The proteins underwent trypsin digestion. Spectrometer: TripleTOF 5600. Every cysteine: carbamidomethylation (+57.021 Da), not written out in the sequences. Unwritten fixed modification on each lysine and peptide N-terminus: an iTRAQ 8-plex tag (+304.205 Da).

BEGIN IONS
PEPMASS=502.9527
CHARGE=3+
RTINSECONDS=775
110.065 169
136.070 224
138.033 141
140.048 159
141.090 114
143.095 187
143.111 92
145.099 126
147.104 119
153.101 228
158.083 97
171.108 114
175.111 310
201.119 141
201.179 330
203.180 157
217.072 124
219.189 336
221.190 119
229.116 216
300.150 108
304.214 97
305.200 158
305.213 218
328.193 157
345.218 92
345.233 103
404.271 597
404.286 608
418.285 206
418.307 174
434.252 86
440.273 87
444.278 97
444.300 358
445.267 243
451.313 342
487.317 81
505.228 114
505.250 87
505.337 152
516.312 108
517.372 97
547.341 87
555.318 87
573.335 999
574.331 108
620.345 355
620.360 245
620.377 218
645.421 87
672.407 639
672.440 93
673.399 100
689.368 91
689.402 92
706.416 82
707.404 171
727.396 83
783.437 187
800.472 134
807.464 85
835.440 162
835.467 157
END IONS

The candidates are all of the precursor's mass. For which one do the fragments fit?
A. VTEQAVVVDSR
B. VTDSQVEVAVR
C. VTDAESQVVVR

B, which is VTDSQVEVAVR. Compare the matched b and y ions: 2 for A, 9 for B and 3 for C.

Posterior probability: 99%
Interpreted peaks:
- y5+, 573.335
- y6+, 672.407
- b1+, 404.286
- y4+, 444.300
- b3+, 620.360
- cleaved tag, 305.213
- y7-NH3+, 783.437
- b4+, 707.404
- b5+, 835.440
- y3-NH3+, 328.193
- b2+, 505.337
- y7+, 800.472
- y3+, 345.218
- b4-H2O+, 689.368
- y5-H2O+, 555.318
- b2-H2O+, 487.317